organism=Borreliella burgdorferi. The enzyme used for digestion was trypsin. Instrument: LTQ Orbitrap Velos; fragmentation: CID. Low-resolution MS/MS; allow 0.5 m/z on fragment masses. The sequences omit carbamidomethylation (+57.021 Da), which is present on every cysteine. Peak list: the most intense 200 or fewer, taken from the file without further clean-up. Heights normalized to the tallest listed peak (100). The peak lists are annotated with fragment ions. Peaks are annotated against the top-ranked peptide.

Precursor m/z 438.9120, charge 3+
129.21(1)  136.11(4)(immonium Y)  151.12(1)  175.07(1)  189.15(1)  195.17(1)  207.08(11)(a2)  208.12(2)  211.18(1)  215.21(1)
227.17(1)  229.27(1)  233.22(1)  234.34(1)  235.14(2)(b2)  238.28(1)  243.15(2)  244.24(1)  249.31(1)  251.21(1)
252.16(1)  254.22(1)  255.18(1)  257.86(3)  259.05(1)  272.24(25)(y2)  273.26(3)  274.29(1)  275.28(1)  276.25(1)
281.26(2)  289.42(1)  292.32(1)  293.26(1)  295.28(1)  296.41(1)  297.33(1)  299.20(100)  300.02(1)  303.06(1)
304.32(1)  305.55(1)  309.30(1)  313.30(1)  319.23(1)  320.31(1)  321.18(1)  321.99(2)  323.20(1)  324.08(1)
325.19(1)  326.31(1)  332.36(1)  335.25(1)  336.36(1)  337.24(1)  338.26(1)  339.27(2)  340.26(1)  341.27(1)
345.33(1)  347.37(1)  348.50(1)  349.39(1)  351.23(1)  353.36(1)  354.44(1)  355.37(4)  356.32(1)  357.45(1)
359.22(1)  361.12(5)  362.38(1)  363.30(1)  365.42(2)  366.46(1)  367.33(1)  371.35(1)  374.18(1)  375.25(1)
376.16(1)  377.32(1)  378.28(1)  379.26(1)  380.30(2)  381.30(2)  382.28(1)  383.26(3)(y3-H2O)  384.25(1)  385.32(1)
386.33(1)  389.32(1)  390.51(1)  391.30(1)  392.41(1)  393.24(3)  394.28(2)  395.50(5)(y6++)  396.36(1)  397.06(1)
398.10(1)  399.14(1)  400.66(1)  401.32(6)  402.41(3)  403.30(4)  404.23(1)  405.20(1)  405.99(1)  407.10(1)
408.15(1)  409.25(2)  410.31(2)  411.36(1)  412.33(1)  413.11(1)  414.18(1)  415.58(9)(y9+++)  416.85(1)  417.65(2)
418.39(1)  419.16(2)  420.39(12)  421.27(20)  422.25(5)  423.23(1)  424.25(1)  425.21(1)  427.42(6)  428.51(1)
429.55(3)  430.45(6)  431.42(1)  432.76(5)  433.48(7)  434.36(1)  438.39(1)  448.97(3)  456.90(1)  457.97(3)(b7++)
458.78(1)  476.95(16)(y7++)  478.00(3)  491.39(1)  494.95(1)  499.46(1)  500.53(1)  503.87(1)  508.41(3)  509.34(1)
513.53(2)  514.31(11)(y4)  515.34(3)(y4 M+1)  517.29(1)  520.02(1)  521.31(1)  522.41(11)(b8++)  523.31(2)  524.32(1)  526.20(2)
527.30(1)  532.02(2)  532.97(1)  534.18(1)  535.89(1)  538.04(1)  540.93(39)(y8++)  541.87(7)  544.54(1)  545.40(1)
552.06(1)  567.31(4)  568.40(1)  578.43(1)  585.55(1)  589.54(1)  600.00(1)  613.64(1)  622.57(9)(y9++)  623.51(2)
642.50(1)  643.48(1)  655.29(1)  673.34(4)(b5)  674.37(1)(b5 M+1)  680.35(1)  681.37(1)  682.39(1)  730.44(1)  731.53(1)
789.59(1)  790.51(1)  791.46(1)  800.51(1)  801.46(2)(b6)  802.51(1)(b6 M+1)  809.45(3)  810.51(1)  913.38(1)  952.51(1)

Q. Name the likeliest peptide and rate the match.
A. AYKYFKIEPR
Confidence in the match: high, 99%